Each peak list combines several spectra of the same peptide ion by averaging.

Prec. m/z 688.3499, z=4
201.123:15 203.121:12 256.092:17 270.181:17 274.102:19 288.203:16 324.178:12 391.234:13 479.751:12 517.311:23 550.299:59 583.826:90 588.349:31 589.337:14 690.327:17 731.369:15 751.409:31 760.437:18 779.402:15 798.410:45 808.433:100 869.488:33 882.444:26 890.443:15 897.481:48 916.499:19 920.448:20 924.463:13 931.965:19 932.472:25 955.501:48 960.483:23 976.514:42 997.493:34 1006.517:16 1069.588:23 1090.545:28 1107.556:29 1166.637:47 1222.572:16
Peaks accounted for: y3 (391.234), y15(2+) (882.444), y16(2+) (931.965), y16(2+) 13C (932.472), y7 (960.483), y17(2+) (997.493), y19(2+) (1090.545), y9 (1222.572)
Possible identities:
- AIDGTLSVMVGGDKAIFDKYYDLMK, very likely
Formula: C124H196N28O38S2; Calculated mass: 2749.3707 Da; Intensity explained: 17%; Source protein: 2-hydroxy-3-oxopropionate reductase (garR, P0ABQ2); Taxon: Escherichia coli; Order not fixed by the main ion series: A1-L6, S7-V8, G11-I16, F17-D18, K19-D22, L23-K25

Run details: The sample comes from Escherichia coli. Ion dissociation was performed by HCD.